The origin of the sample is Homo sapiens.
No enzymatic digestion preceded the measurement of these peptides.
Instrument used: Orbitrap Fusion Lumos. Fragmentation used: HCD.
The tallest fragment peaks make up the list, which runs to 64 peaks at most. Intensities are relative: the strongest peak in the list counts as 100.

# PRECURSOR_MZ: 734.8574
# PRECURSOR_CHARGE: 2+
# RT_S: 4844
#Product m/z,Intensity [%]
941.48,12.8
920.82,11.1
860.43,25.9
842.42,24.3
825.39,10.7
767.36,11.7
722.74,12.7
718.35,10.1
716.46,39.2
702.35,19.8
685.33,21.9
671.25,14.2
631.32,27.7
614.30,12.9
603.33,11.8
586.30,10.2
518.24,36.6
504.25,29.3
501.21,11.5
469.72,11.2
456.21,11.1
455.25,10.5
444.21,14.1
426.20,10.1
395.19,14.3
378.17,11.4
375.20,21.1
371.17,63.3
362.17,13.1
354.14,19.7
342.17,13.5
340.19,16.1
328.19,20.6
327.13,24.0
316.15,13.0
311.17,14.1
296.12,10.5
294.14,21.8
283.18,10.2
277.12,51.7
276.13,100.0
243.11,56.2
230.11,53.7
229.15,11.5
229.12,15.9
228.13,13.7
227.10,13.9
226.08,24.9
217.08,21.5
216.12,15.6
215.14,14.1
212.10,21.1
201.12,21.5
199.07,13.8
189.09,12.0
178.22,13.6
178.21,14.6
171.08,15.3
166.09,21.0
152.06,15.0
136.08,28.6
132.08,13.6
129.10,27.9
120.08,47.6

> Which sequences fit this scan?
{"NQQFLAGTVDTQF": 0.99}

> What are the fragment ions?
[(276.13, "y2-H2O"), (371.17, "b3"), (243.11, "b2"), (230.11, "AGT internal"), (277.12, "y2-NH3"), (120.08, "imm F"), (518.24, "b4"), (631.32, "b5"), (860.43, "b8"), (226.08, "b2-NH3"), (842.42, "b8-H2O"), (685.33, "b6-NH3"), (294.14, "y2"), (212.10, "AGT-H2O internal"), (166.09, "y1"), (354.14, "b3-NH3"), (395.19, "y3"), (444.21, "VDTQ internal"), (316.15, "TVD internal"), (614.30, "b5-NH3"), (941.48, "b9-H2O"), (603.33, "a5"), (767.36, "y7"), (501.21, "b4-NH3"), (378.17, "y3-NH3")]